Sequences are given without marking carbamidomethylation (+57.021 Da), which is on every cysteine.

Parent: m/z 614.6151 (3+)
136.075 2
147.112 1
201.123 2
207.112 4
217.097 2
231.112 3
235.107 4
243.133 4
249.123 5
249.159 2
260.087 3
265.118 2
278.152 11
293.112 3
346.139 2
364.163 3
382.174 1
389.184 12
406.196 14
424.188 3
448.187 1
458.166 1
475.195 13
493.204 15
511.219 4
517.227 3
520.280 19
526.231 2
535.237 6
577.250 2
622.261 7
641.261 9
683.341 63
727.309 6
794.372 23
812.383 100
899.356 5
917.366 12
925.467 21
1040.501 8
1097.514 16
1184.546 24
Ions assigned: 812.383 is y6, 683.341 is y5, 1184.546 is y10, 794.372 is y6-18, 925.467 is y7, 520.280 is y4, 1097.514 is y9, 493.204 is b4-18, 406.196 is internal IEY, 389.184 is y3-18, 917.366 is b8, 278.152 is y2, 1040.501 is y8, 727.309 is b6-18, 535.237 is internal EYLE, 249.123 is a2, 899.356 is b8-18, 207.112 is internal FS-28, 511.219 is b4, 243.133 is internal IE, 235.107 is internal FS, 424.188 is b3, 260.087 is internal SGD, 364.163 is internal FFS-18, 293.112 is internal EY, 217.097 is internal FS-18, 136.075 is immonium Y, 265.118 is internal EY-28, 382.174 is internal FFS, 147.112 is y1
Call: EFFSFSGDIEYLEMK (99%)
Calculated monoisotopic mass: 1840.8230 Da
Mass error: +0.3 ppm
Cleavages seen: 11 of 14
Order not shown by the fragments: E1-F3, L12-E13

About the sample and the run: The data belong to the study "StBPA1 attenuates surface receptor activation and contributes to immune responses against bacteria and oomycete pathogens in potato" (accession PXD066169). This sample is of Solanum tuberosum origin. Sample conditions: material: recombinant protein (GST-StBPA) in vitro kinase reaction; treatment: MBP-StBAK1 kinase domain. Proteins were subjected to digestion with trypsin. Analysis was carried out on Q Exactive.